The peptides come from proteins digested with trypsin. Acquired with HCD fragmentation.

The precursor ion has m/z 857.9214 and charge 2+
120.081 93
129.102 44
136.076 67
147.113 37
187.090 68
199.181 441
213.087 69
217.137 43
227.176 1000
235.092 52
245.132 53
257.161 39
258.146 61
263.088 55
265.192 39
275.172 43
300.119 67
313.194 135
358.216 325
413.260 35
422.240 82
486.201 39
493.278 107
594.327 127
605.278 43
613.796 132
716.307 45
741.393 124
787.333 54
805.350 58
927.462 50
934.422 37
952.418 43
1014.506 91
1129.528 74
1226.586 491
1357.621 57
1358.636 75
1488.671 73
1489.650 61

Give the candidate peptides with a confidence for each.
{"LLMMPDSWFTAFQK": "99%"}

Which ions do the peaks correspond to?
227.176 is b2, 1226.586 is y10, 199.181 is a2, 358.216 is b3, 613.796 is y10²⁺, 594.327 is y5, 741.393 is y6, 493.278 is y4, 120.081 is immonium F, 1014.506 is y8, 422.240 is y3, 1129.528 is y9, 1488.671 is y12, 213.087 is internal PD, 300.119 is internal PDS, 258.146 is y2-NH3, 1357.621 is y11, 263.088 is internal MM, 245.132 is internal LM, 235.092 is internal MM-CO, 129.102 is y1-H2O, 275.172 is y2, 605.278 is y10-NH3²⁺, 217.137 is internal LM-CO, 486.201 is internal PDSW, 257.161 is y2-H2O, 147.113 is y1

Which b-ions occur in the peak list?
b2 and b3.